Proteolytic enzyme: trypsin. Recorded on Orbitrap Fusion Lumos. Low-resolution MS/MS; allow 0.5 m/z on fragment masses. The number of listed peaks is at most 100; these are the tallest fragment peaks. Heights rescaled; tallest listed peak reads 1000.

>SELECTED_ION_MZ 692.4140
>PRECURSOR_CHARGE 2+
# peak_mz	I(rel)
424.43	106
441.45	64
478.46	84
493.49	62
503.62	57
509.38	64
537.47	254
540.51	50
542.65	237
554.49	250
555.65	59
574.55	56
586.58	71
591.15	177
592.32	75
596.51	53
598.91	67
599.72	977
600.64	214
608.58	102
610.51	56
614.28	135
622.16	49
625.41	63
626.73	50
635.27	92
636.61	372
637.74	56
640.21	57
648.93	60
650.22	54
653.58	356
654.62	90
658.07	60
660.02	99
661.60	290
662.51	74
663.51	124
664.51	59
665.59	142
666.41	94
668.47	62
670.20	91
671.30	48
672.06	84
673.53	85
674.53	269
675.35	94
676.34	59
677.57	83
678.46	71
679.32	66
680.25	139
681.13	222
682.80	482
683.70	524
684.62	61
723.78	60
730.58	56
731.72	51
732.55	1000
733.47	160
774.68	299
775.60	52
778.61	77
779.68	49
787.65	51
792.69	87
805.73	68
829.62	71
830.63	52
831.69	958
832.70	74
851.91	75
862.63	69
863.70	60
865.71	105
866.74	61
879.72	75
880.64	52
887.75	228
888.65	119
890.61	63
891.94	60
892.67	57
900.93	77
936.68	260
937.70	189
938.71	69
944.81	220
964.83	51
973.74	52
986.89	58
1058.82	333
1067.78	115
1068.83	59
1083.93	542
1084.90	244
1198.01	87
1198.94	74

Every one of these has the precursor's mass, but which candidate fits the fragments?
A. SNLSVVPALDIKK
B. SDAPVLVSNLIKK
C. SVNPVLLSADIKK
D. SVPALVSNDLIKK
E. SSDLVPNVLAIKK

C, SVNPVLLSADIKK. Matches (b and y ions) = 4 for A, 4 for B, 14 for C, 5 for D and 4 for E.

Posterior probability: 99%
Peak labels: 599.72 = y11 2+, 1083.93 = y10, 683.70 = prec-H2O 2+, 774.68 = y7, 661.60 = y6, 1084.90 = y10 M+1, 542.65 = y10 2+, 887.75 = y8, 888.65 = y8 M+1, 1198.01 = y11, 792.69 = b8-H2O, 1198.94 = y11 M+1, 662.51 = y6 M+1, 986.89 = y9, 503.62 = y4, 610.51 = b6, 574.55 = y5, 775.60 = y7 M+1